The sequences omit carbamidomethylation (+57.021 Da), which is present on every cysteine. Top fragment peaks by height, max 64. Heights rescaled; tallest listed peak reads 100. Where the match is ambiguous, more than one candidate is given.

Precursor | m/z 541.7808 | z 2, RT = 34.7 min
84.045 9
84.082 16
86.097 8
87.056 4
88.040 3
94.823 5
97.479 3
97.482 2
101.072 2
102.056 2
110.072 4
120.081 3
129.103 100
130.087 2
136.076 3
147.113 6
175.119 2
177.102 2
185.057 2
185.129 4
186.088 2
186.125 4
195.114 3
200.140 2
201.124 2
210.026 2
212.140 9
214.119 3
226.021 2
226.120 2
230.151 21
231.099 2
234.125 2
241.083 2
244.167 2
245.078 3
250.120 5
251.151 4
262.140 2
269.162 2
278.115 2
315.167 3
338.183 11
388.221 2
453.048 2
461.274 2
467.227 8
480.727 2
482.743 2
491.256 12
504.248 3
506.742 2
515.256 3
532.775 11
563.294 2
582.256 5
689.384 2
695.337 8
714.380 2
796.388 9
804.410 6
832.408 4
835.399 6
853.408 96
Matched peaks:
mz,ion
84.045,imm E-H2O
84.082,imm K-NH3
86.097,imm L/I
88.040,imm D
102.056,imm E
136.076,imm Y
175.119,y1
186.125,int KG
212.140,b2-H2O
230.151,b2
245.078,int DE
269.162,b3-H2O
338.183,y2
388.221,b4
467.227,y3
482.743,y8-NH3^2
491.256,y8^2
532.775,parent-H2O^2
582.256,y4
695.337,y5
796.388,y6
835.399,y7-H2O
853.408,y7
Suggested sequence: TKGTLDEYR, 99%
Modified residues: none | Calculated monoisotopic mass: 1081.5404 Da | Mass error: +6.1 ppm | Backbone bonds with an ion: 8 of 8

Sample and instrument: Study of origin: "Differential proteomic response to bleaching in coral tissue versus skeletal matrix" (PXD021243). Recorded for this sample: organism: Montipora capitata; material: skeletal matrix; treatment: non-bleached. The sample was digested using trypsin. The peptide ions were fragmented by HCD; the mass spectrometer was Q Exactive.